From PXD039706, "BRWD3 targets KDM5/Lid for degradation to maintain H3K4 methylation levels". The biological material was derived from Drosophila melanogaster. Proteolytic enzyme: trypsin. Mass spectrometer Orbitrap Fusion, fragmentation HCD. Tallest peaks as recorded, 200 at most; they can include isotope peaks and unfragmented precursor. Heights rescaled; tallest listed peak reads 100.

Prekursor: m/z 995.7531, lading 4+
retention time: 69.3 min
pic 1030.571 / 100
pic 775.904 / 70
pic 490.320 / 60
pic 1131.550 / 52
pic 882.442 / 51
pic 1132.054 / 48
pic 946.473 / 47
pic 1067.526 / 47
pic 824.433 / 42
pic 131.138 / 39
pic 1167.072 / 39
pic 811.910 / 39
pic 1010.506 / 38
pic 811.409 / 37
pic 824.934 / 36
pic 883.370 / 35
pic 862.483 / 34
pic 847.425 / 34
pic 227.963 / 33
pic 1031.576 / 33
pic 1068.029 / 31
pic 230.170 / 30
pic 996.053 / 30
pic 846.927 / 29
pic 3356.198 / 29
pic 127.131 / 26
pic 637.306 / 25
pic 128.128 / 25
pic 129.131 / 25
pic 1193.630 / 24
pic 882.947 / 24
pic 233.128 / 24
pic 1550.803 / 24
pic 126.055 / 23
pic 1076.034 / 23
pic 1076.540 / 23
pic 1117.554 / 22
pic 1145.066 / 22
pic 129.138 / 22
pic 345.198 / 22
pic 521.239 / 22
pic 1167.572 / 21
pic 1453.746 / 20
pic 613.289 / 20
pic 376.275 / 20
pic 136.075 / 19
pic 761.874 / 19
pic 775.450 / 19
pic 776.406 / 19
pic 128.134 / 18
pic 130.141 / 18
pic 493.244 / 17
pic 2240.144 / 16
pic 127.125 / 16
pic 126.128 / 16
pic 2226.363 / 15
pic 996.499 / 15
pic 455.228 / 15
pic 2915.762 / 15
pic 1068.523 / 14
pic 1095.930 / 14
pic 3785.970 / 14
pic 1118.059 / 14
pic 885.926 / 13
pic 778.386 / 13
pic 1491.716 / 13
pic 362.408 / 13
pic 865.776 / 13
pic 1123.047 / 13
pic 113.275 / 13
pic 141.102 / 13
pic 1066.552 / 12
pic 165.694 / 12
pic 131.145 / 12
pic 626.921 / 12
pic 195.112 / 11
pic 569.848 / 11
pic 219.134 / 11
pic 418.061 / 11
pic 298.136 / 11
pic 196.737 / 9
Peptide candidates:
1. (+229.16)-DYEMDSVRPSIVAAQQNQAPPPYYPASGLDNK(+229.16) (99%)
Molecular formula: C170[13C]8H273N43[15N]2O56S; Theoretical neutral mass: 3978.9828 Da; Precursor error: +0.1 ppm; Share of listed intensity explained: 74%; Backbone bonds with an ion: 21 of 31
What each peak is:
y8	1030.57
y12^2+	775.90
y2	490.32
b18^2+	1131.55
b14^2+	882.44
b18^2+ M+1	1132.05
b15^2+	946.47
b17^2+	1067.53
y13^2+	824.43
reporter ion	131.14
b19^2+	1167.07
b12^2+ M+1	811.91
b16^2+	1010.51
b12^2+	811.41
y13^2+ M+1	824.93
b5	883.37
y6	862.48
b13^2+ M+1	847.43
y8 M+1	1031.58
b17^2+ M+1	1068.03
whole tag	230.17
b13^2+	846.93
reporter ion	127.13
b3	637.31
reporter ion	128.13
reporter ion	129.13
y9	1193.63
b14^2+ M+1	882.95
y12	1550.80
reporter ion	129.14
b1	345.20
int(PPYY)	521.24
b19^2+ M+1	1167.57
y11	1453.75
b8^2+	613.29
y1	376.28
Y immonium	136.08
b11^2+	761.87
y5	775.45
y12^2+ M+1	776.41
reporter ion	128.13
reporter ion	130.14
reporter ion	127.13
reporter ion	126.13
int(PPPY)	455.23
b17^2+ M+2	1068.52
b18-NH3^2+	1123.05
reporter ion	131.15
int(PP)	195.11